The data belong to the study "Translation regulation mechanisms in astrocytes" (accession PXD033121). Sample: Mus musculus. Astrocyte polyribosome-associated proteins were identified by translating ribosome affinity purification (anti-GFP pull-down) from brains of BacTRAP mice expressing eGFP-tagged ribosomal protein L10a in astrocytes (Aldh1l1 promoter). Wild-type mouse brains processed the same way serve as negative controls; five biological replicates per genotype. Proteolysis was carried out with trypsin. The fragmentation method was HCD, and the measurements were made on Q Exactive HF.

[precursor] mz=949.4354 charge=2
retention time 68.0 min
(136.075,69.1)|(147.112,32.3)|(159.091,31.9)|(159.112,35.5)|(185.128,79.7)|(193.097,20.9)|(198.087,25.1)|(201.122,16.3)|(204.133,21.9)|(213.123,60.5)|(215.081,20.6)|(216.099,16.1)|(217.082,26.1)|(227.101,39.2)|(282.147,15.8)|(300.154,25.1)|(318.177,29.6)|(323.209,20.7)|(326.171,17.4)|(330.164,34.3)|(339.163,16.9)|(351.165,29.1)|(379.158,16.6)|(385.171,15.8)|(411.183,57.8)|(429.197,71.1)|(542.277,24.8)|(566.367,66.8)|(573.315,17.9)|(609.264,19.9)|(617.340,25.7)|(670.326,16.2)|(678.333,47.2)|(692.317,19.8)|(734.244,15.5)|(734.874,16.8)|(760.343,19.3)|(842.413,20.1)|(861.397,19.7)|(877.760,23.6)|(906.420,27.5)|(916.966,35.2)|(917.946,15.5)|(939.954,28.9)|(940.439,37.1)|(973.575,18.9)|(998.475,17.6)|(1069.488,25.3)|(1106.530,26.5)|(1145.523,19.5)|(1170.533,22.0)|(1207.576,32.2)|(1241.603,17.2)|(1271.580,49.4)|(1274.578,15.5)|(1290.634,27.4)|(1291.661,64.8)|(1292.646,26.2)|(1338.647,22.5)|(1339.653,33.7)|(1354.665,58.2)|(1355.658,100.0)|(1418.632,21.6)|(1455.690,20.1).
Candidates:
1. ASGYTFTTYWM[+15.9949]HW[+3.9949]VK	fair
Labelled peaks: 147.112 y1; 573.315 y4; 906.420 y6; 1069.488 y7; 1170.533 y8; 1271.580 y9; 1418.632 y10; 760.343 y11^2; 216.099 b3; 379.158 b4; 1106.530 y8-CH4SO; 1207.576 y9-CH4SO; 1455.690 y11-CH4SO; 861.397 y13-H2O^2; 198.087 b3-H2O; 609.264 b6-H2O; 351.165 a4; 940.439 precursor-H2O^2; 136.075 immonium Y; 159.091 immonium W